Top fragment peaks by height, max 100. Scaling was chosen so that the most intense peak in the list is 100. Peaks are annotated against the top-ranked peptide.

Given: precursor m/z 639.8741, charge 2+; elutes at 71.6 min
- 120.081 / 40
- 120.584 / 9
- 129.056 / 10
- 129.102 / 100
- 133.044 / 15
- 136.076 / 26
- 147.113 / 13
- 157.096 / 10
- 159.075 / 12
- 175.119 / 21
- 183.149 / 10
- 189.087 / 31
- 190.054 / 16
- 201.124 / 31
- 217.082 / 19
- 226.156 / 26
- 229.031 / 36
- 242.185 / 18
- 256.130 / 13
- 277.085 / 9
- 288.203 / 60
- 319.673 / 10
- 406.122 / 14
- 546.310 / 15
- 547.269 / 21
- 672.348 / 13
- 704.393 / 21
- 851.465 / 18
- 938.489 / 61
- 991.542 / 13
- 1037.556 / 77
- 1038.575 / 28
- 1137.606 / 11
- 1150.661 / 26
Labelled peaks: y1 (175.119), y2 (288.203), y6 (704.393), y7 (851.465), y8 (938.489), y9 (1037.556), y10 (1150.661), b2 (242.185), b9 (991.542), int(LS) (201.124), Imm-F (120.081)
Suggested sequence: KLVSFTLSDLR, very strong
Modifications: none | Intensity explained: 45% | Cleavages seen: 7 of 10 | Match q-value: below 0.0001 | Protein: E3 ubiquitin-protein ligase HECW2 (HECW2, Q9P2P5) | Location: 183-193 | Protein's organism: Homo sapiens | Observed mass: 1277.734 Da | Order not shown by the fragments: T6-D9

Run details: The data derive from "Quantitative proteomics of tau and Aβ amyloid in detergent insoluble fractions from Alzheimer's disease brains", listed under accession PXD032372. Source species: Homo sapiens. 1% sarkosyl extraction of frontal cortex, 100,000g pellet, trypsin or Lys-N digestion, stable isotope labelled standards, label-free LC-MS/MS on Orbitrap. Sample details: material: frontal cortex; clinical group: Alzheimer's disease. Digestion of the proteins employed trypsin. Measured on Orbitrap Eclipse (HCD).